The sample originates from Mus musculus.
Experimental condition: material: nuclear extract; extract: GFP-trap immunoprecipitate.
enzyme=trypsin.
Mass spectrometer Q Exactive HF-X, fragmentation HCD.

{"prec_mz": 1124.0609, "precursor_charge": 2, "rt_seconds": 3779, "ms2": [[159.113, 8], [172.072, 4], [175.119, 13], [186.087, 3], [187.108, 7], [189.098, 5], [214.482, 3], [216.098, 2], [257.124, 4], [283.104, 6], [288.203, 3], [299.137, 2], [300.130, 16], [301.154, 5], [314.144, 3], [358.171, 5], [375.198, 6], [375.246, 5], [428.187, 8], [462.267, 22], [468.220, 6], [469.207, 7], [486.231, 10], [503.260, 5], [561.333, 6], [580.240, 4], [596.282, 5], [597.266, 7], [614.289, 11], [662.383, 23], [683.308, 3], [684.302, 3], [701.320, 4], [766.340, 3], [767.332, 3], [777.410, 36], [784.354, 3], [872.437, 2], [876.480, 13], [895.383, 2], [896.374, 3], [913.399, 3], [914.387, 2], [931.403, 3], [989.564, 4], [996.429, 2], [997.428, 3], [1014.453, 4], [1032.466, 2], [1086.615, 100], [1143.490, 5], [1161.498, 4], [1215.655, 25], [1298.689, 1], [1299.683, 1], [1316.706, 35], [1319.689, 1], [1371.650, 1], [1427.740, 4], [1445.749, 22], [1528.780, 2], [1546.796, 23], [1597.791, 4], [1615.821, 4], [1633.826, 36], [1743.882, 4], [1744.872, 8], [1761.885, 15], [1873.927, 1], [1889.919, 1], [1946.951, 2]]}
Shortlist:
- SVNGQQSTETEPLVDTVSSIR - very strong
Formula: C92H155N27O38; Mass error: +2.1 ppm; Explained intensity: 90%; Backbone bonds with an ion: 18 of 20; Protein match: Telomeric repeat-binding factor 1 (Terf1, P70371); Protein's organism: Mus musculus; Residues the ladder does not order: S1-V2
Matched peaks: 175.119 [y1], 288.203 [y2], 462.267 [y4], 561.333 [y5], 662.383 [y6], 777.410 [y7], 876.480 [y8], 989.564 [y9], 1086.615 [y10], 1215.655 [y11], 1316.706 [y12], 1445.749 [y13], 1546.796 [y14], 1633.826 [y15], 1761.885 [y16], 1946.951 [y18], 187.108 [b2], 301.154 [b3], 358.171 [b4], 486.231 [b5], 614.289 [b6], 701.320 [b7], 931.403 [b9], 1032.466 [b10], 1161.498 [b11], 1371.650 [b13], 1298.689 [y12-H2O], 1299.683 [y12-NH3], 1427.740 [y13-H2O], 1528.780 [y14-H2O], 1615.821 [y15-H2O], 1743.882 [y16-H2O], 1744.872 [y16-NH3], 872.437 [y16-H2O^2], 468.220 [b5-H2O], 469.207 [b5-NH3], 596.282 [b6-H2O], 597.266 [b6-NH3], 683.308 [b7-H2O], 784.354 [b8-H2O], 913.399 [b9-H2O], 914.387 [b9-NH3], 1014.453 [b10-H2O], 1143.490 [b11-H2O], 159.113 [a2], 172.072 [NG internal], 186.087 [GQ internal], 216.098 [QS internal], 257.124 [QQ internal], 300.130 [NGQ internal], 314.144 [GQQ internal], 428.187 [NGQQ internal]